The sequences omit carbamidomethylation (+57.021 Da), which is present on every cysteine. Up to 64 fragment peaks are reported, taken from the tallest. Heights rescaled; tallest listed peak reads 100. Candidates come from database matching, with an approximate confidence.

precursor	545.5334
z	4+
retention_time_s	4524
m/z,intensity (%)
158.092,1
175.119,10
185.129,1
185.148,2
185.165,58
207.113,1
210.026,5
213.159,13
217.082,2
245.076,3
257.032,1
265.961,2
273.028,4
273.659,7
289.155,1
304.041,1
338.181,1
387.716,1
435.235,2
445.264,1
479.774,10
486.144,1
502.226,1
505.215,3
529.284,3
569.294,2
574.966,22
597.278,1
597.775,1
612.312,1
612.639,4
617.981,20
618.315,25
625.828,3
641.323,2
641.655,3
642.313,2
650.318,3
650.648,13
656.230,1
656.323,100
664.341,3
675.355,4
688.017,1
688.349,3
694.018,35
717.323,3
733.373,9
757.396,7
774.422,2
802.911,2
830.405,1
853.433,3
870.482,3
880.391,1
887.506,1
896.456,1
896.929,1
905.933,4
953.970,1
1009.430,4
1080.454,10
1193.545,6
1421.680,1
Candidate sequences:
  VLN(deam)ETRSQYEALVETNRR, probability 75%
  VLNETR(cit)SQYEALVETNRR, probability 10%
Precursor neutral mass: 2178.104 Da
Peak annotations (first sequence):
  175.119 y(1) +R
  445.264 y(3) +NR
  273.659 y(4)^2 +T
  675.355 y(5) +E
  338.181 y(5)^2
  774.422 y(6) +V
  387.716 y(6)^2
  887.506 y(7) +L
  479.774 y(8)^2 +A
  625.828 y(10)^2 +YE
  733.373 y(12)^2 +SQ
  574.966 y(14)^3 +TR
  617.981 y(15)^3 +E
  656.323 y(16)^3 +N(deam)
  694.018 y(17)^3 +L
  213.159 b(2) +VL
  158.092 y(1)-NH3
  529.284 y(4)-NH3
  757.396 y(6)-NH3
  870.482 y(7)-NH3
  802.911 y(13)-NH3^2
  853.433 y(14)-NH3^2
  185.165 a(2)
  185.129 int AL
  217.082 int N(deam)E-CO
  245.076 int N(deam)E
  502.226 int N(deam)ETR
  618.315 y(15)^3 13C

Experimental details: The sample was sourced from Homo sapiens. Single hairs solubilised by ultrasonication in DTT/ammonium bicarbonate/sodium dodecanoate, alkylated, detergent removed by ethyl acetate extraction, spin-filter concentrated, trypsin digested; nano-LC C18 107-min gradient, Q Exactive Plus, positive mode, data-dependent top-10 HCD. Conditions of this sample: material: hair. Protein cleavage by trypsin. Which fragmentation method? HCD.